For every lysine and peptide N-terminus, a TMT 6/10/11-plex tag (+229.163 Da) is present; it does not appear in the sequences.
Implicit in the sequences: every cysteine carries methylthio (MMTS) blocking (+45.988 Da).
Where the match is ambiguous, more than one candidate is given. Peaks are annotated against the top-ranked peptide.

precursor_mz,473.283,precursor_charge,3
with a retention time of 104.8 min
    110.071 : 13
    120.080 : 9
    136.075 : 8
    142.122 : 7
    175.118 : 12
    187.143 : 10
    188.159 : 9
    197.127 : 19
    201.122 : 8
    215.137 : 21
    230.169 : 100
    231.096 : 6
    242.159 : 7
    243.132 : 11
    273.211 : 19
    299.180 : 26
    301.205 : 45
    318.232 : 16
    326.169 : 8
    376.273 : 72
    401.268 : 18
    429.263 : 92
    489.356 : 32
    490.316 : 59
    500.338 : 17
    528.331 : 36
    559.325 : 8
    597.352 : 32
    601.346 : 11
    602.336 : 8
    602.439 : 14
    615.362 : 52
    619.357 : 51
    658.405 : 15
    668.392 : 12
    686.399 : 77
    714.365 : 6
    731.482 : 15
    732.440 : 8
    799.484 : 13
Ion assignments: 376.273 y1 +K, 490.316 y2 +N, 619.357 y3 +E, 732.440 y4 +L, 559.325 y8(2+), 301.205 b1 +A, 429.263 b2 +Q, 528.331 b3 +V, 615.362 b4 +S, 686.399 b5 +A, 799.484 b6 +L, 601.346 y3-18, 602.336 y3-17, 597.352 b4-18, 668.392 b5-18, 273.211 a1, 401.268 a2, 500.338 a3, 658.405 a5, 215.137 internal-LE-28, 243.132 internal-LE, 230.169 cleaved tag
Possible peptides:
- AQVSALENK | 99%
PTMs: only the fixed ones
Calculated mass: 1416.8342 Da
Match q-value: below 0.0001
Precursor neutral mass: 1416.827 Da

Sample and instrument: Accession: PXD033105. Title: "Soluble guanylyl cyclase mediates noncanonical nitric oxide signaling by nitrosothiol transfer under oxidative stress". The study covers Mus musculus and Rattus norvegicus. Proteins digested with trypsin, TMT 10-plex labelled, pooled, high-pH RP fractionated; biotinylated (formerly S-nitrosated) peptides enriched by avidin affinity; nano-LC C18 on Orbitrap, data-dependent CID MS/MS. Digested with trypsin. Mass spectrometer used: Q Exactive HF.